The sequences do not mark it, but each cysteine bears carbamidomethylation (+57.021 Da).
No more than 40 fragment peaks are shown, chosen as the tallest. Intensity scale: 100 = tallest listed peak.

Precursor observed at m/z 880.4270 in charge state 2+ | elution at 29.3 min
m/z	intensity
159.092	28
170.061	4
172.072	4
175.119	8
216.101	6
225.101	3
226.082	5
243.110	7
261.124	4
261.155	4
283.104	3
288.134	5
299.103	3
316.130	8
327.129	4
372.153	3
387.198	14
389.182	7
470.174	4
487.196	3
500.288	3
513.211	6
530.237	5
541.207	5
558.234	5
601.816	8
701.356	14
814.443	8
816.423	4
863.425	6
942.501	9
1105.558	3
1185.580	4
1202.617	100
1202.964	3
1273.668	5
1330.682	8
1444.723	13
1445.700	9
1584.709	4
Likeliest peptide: WENGAPYQLSNLPDR
Match probability: 99%
Alternatives: -
Calculated monoisotopic mass: 1758.8325 Da | Backbone bonds with an ion: 11 of 14 | Order not shown by the fragments: W1-E2, S10-N11, P13-D14
Marked peaks:
159.092	28	immonium W
170.061	4	?
172.072	4	NG internal
175.119	8	y1
216.101	6	?
225.101	3	?
226.082	5	?
243.110	7	NGA internal
261.124	4	PY internal
261.155	4	?
283.104	3	?
288.134	5	a2
299.103	3	?
316.130	8	b2
327.129	4	?
372.153	3	ENGA internal
387.198	14	y3
389.182	7	PYQ internal
470.174	4	b4-NH3
487.196	3	b4
500.288	3	y4
513.211	6	?
530.237	5	a5
541.207	5	b5-NH3
558.234	5	b5
601.816	8	y10 2+
701.356	14	y6
814.443	8	y7
816.423	4	?
863.425	6	?
942.501	9	y8
1105.558	3	y9
1185.580	4	y10-NH3
1202.617	100	y10
1202.964	3	?
1273.668	5	y11
1330.682	8	y12
1444.723	13	y13
1445.700	9	?
1584.709	4	?

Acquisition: The study characterises S-adenosylmethionine synthetase (PfSAMS) of Plasmodium falciparum with a conditional knockdown and proximity-dependent biotin identification (BioID). Parasite lines expressing PfSAMS fused to GFP-BirA were biotin-labelled, and biotinylated proteins from schizonts or gametocytes were enriched on streptavidin and compared with controls to define the PfSAMS interaction network. Conditions of this sample: organism: Plasmodium falciparum; strain: NF54; extract: streptavidin pull-down of biotinylated proteins; method: nanoLC-MS/MS Orbitrap Exploris 480 DDA positive mode. Protease: trypsin. The method of fragmentation was HCD.